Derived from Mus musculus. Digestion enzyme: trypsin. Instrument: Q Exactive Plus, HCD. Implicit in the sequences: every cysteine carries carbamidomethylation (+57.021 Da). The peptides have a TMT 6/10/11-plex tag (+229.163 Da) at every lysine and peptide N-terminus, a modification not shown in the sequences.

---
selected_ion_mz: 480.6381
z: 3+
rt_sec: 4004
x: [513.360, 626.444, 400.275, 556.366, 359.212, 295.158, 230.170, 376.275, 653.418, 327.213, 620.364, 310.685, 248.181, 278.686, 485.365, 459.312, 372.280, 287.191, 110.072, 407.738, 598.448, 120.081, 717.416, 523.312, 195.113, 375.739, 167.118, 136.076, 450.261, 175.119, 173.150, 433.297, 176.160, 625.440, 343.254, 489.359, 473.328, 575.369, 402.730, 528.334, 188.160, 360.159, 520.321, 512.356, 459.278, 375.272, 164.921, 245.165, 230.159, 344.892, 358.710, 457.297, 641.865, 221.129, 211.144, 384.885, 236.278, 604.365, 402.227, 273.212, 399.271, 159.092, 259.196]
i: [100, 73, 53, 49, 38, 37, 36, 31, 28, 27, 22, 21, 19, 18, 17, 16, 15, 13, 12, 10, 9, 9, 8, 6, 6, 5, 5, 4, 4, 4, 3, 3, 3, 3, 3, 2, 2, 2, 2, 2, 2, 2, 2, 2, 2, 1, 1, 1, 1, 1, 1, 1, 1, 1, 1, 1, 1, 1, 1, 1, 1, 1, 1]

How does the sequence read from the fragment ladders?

With a charge of 3+, the precursor at m/z 480.6381 amounts to 1438.892 Da as a neutral molecule.

y ions, from the C-terminus, starting at water plus a proton (19.018):
y1 376.275: +357.257 = K(+229.16)
y2 523.312: +147.037 = M(+15.99)
y3 620.364: +97.052 = P
y4 717.416: +97.052 = P
Last y ion to MH+: 722.48 = residues not identified by this step

The b-ion series, read from the N-terminus, with a start of 1.007 (one proton):
b1 287.191: +286.184 = G with the terminal +229.16
b2 400.275: +113.084 = L/I
b3 513.360: +113.085 = L/I
b4 626.444: +113.084 = L/I

The complement of y 717.416 lies 97.05 from b 626.444: P

Answer: the peptide is GLLLPPPM[+15.9949]K, with calculated mass 1438.899 Da. Note that the steps do not separate L from I.

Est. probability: 99%
Fragment assignments: 167.118 is PP-CO internal, 195.113 is PP internal, 211.144 is LP internal, 230.170 is whole tag, 259.196 is a_1, 278.686 is y_3-CH4SO²⁺, 287.191 is b_1, 310.685 is y_3²⁺, 327.213 is y_4-CH4SO²⁺, 359.212 is y_4²⁺, 372.280 is a_2, 375.739 is y_5-CH4SO²⁺, 376.275 is y_1, 400.275 is b_2, 407.738 is y_5²⁺, 459.312 is y_2-CH4SO, 485.365 is a_3, 513.360 is b_3, 523.312 is y_2, 556.366 is y_3-CH4SO, 598.448 is a_4, 620.364 is y_3, 626.444 is b_4, 653.418 is y_4-CH4SO, 717.416 is y_4